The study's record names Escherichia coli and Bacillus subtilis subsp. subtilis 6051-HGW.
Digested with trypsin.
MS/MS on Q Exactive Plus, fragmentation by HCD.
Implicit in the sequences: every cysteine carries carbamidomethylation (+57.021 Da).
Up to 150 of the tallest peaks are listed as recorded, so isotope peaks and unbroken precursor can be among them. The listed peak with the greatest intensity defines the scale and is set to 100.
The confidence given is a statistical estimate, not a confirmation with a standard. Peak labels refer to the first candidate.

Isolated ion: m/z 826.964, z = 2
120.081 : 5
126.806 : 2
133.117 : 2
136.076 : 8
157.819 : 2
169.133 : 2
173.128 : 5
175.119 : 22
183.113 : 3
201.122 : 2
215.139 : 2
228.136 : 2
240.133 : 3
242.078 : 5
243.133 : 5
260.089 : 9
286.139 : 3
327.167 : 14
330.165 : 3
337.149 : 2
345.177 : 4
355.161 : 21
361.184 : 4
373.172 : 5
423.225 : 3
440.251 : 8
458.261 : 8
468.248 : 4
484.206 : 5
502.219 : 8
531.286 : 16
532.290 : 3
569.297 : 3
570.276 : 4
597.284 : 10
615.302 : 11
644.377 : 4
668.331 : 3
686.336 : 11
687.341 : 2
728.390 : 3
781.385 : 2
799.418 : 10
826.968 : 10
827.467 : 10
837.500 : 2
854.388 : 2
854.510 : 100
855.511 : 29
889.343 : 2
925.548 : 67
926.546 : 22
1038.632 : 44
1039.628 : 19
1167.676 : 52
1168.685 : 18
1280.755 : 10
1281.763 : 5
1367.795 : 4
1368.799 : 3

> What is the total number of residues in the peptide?
Residues: 16.

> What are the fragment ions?
175.119: y1 | 361.184: y3 | 531.286: y5 | 644.377: y6 | 854.510: y8 | 925.548: y9 | 1038.632: y10 | 1167.676: y11 | 1280.755: y12 | 1367.795: y13 | 286.139: b3 | 373.172: b4 | 615.302: b6 | 728.390: b7 | 799.418: b8 | 355.161: b4-H2O | 468.248: b5-H2O | 597.284: b6-H2O | 201.122: a2 | 345.177: a4 | 826.968: precursor^2 | 215.139: int IE-CO | 242.078: int N(+0.98)GS-H2O | 243.133: int IE | 260.089: int N(+0.98)GS | 330.165: int SIE | 532.290: y5 iso1 | 827.467: precursor^2 iso1 | 855.511: y8 iso1 | 926.546: y9 iso1 | 1039.628: y10 iso1 | 1168.685: y11 iso1 | 1281.763: y12 iso1 | 1368.799: y13 iso1

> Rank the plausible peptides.
LN(+0.98)GSIELAPLIGLADR
Assignment confidence: 0.95

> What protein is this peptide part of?
ATP phosphoribosyltransferase (hisG, O34520, Bacillus subtilis), residues 138 to 153.

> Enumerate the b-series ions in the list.
b3, b4, b6, b7 and b8.

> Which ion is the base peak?
For m/z 854.510, the assignment is y8: the last 8 residues (PLIGLADR), charge 1+.

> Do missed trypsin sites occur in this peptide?
No, none.